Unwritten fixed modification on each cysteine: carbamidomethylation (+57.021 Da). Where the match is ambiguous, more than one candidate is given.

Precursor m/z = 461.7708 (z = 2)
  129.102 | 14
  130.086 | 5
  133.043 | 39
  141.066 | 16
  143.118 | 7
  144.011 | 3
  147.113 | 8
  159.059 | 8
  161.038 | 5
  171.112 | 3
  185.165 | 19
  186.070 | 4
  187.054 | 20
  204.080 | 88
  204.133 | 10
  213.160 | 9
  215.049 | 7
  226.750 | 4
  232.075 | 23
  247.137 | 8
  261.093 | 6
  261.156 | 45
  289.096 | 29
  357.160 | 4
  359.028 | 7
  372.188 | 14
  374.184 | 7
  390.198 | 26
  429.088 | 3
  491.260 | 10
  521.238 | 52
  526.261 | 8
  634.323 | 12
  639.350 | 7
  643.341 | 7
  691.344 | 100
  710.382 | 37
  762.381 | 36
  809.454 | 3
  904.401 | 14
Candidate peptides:
#1 LVALYTSR (prob. 80%)
#2 none of these (prob. 20%)
Neutral mass: 921.527 Da
Fragment matches: y6 at 710.382, a2 at 185.165, b2 at 213.160, y4 at 526.261, y5 at 639.350, y7 at 809.454

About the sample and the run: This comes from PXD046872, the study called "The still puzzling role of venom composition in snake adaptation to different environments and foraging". Recorded for this sample: material: venom (pooled per species); extract: in-solution tryptic digest (FASP); setting: wild-caught, Amazon rainforest. Proteins were subjected to digestion with trypsin. Instrument: Orbitrap Exploris 480.